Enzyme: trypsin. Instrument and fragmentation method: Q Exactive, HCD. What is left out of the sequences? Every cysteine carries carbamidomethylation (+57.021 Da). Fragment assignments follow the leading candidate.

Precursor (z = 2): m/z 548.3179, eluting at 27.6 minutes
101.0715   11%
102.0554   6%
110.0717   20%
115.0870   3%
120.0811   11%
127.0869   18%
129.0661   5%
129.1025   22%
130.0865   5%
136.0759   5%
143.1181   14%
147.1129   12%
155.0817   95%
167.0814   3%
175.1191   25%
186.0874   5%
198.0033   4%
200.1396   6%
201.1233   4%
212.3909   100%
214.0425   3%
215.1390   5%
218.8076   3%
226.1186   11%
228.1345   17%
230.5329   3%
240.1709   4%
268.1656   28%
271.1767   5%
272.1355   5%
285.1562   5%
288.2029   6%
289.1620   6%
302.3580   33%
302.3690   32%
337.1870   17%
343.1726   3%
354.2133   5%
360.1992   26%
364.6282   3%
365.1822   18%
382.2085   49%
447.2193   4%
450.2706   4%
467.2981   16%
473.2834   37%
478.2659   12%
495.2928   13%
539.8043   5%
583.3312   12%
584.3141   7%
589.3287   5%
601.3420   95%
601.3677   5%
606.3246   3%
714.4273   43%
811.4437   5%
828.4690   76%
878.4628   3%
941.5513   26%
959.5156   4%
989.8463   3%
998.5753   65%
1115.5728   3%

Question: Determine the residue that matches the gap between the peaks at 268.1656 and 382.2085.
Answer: With a residue mass of 114.0429, asparagine (N) matches the gap of 114.0429.

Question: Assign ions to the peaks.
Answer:
mz,ion
175.1191,y1 +R
289.1620,y2 +N
360.1992,y3 +A
473.2834,y4 +I
601.3420,y5 +Q
714.4273,y6 +I
828.4690,y7 +N
941.5513,y8 +L
998.5753,y9 +G
155.0817,b2 +PG
268.1656,b3 +L
382.2085,b4 +N
495.2928,b5 +I
272.1355,y2-NH3
343.1726,y3-NH3
584.3141,y5-NH3
811.4437,y7-NH3
365.1822,b4-NH3
478.2659,b5-NH3
606.3246,b6-NH3
127.0869,a2
240.1709,a3
354.2133,a4
467.2981,a5
539.8043,p-NH3^2
186.0874,int(AN)
200.1396,int(LN-CO)
228.1345,int(LN)
285.1562,int(GLN)
101.0715,imm Q

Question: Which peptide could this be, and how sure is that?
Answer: PGLNIQIANR (prob. 99%)

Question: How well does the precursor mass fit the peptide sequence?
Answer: The deviation from the calculated m/z of 548.3171 is +1.5 ppm.